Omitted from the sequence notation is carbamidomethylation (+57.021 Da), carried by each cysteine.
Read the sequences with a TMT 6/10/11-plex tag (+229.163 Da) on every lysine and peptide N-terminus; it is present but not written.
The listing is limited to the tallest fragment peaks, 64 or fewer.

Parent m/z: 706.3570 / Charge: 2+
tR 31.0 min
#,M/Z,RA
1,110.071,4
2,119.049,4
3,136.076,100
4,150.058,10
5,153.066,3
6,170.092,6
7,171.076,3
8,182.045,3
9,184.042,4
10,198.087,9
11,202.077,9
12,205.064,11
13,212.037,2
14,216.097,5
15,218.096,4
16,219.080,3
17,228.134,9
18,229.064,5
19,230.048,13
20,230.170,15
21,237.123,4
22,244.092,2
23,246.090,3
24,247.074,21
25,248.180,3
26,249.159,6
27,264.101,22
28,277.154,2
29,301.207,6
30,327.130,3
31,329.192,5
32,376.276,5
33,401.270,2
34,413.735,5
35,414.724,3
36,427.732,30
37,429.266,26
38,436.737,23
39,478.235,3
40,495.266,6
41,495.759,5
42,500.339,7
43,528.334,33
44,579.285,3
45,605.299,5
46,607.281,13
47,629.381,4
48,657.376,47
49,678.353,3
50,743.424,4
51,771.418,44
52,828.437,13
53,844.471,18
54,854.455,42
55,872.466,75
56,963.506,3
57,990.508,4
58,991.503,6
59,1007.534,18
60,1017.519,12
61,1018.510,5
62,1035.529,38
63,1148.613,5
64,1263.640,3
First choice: AQVENTYINM (99%)
Chemical formula: C58[13C]4H99N14[15N]O20S; Monoisotopic mass: 1410.7016 Da; Mass error: -1.5 ppm; Matched intensity: 73%; Backbone bonds with an ion: 9 of 9; Neutral mass: 1410.699 Da; Termini: one end was not made by the enzyme
Explained peaks:
| m/z | ion |
|---|---|
| 136.076 | imm. Y |
| 150.058 | y1 |
| 198.087 | int(NT-18) |
| 216.097 | int(NT) |
| 228.134 | int(QV) |
| 230.170 | cleaved tag |
| 244.092 | int(EN) |
| 246.090 | y2-18 |
| 247.074 | y2-17 |
| 249.159 | int(YI-28) |
| 264.101 | y2 |
| 277.154 | int(YI) |
| 301.207 | b1 |
| 401.270 | a2 |
| 429.266 | b2 |
| 500.339 | a3 |
| 528.334 | b3 |
| 629.381 | a4 |
| 657.376 | b4 |
| 743.424 | a5 |
| 771.418 | b5 |
| 844.471 | a6 |
| 854.455 | b6-18 |
| 872.466 | b6 |
| 1007.534 | a7 |
| 1017.519 | b7-18 |
| 1018.510 | b7-17 |
| 1035.529 | b7 |
| 1148.613 | b8 |

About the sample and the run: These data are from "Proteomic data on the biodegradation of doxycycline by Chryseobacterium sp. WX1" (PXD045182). Origin (species): Chryseobacterium sp. P567. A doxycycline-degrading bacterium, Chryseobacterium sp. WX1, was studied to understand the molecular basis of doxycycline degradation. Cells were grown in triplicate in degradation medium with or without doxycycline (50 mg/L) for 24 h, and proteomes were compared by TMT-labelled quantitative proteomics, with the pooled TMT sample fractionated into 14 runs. Recorded for this sample: strain: WX1; material: cells; time: 24 h; medium: doxycycline degradation medium. Digestion protease: trypsin. The peptide ions were fragmented by HCD; the mass spectrometer was Orbitrap Exploris 480.